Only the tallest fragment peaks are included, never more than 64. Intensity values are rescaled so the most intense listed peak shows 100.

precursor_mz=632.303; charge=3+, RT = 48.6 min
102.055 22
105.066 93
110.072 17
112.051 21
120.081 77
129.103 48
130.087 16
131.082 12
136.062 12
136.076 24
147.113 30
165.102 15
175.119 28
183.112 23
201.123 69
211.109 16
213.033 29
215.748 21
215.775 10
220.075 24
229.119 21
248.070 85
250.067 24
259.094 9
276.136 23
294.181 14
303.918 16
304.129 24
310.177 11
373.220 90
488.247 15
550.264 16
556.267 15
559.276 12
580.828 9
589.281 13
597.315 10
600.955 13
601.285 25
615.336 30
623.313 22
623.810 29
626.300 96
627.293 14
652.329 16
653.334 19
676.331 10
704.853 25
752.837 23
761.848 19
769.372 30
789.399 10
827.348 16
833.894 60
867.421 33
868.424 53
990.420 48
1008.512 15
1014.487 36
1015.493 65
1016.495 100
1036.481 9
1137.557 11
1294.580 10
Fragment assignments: 102.055: a1, 120.081: imm(F), 136.076: imm(Y), 175.119: y1, 201.123: a2, 211.109: b2-H2O, 229.119: b2, 373.220: y3, 488.247: y4, 550.264: y9-H2O^2, 556.267: y13^3, 559.276: y9^2, 589.281: b9-H2O^2, 626.300: precursor-H2O^3, 704.853: y11^2, 752.837: b12-H2O^2, 761.848: b12^2, 769.372: y12^2, 833.894: y13^2
Proposed sequence: EVEEYKNFRPDDPTR, very strong
Formula: C82H123N23O29
Bond coverage: 7 of 14
Protein match: Dynamin-2 (Dnm2, P39054)
Protein's organism: Mus musculus
Neutral mass: 1893.887 Da

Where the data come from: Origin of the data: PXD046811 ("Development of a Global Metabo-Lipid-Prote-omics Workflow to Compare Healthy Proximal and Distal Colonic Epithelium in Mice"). The sample was prepared from Mus musculus. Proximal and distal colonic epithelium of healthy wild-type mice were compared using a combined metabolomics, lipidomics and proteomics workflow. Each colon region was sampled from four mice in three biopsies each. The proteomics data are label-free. The digestion used trypsin. The spectra come from Q Exactive HF-X, and fragmentation was by HCD.